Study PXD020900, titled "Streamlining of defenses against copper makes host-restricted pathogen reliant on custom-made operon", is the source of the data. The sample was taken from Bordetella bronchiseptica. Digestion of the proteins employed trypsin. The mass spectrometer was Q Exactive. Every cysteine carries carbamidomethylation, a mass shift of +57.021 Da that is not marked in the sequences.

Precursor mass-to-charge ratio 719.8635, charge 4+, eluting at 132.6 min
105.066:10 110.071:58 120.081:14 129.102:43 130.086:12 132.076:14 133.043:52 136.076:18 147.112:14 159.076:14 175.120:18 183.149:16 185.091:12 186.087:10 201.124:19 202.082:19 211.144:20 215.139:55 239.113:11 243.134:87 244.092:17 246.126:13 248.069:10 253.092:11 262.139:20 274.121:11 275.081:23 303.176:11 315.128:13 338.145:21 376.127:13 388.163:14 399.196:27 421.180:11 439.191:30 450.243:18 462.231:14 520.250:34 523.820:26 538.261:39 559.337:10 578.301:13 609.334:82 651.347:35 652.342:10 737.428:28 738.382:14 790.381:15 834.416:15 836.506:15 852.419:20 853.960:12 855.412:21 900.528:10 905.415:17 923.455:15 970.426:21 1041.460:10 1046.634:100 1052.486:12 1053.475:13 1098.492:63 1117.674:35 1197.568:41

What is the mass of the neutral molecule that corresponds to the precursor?
Neutral mass = 4 × (m/z − 1.00728) = 2875.425 Da.

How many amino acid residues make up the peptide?
The peptide has 26 residues.

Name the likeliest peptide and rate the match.
AEHTVISNASCTTNCLAPLVKPLHDK 99%

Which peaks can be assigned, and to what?
110.07	Imm-H
129.10	y1-H2O
130.09	y1-NH3
133.04	Imm-C(cam)
147.11	y1
159.08	internal AS
183.15	internal PL-CO
186.09	internal NA
201.12	internal TV
202.08	internal SN
211.14	internal PL
239.11	internal HT
246.13	internal CL-CO
248.07	internal SC
253.09	internal HD
262.14	y2
274.12	internal CL
275.08	internal NC
338.15	b3
376.13	internal TNC
388.16	internal NCL
399.20	y3
421.18	b4-H2O
439.19	b4
462.23	b9(2+)
520.25	b5-H2O
523.82	y9(2+)
538.26	b5
559.34	y10(2+)
609.33	y5
651.35	b6
737.43	y6
738.38	b7
834.42	b8-H2O
836.51	y7
852.42	b8
853.96	y15(2+)
923.46	b9
1046.63	y9
1117.67	y10
Apparently also in the isolation window: IEVGADNYQFGAR, charge 2, m/z 720.35; its peaks: y1 175.12, b2 243.13, y3 303.18, y4 450.24, y5 578.30, y7 855.41, y10 1098.49, y11 1197.57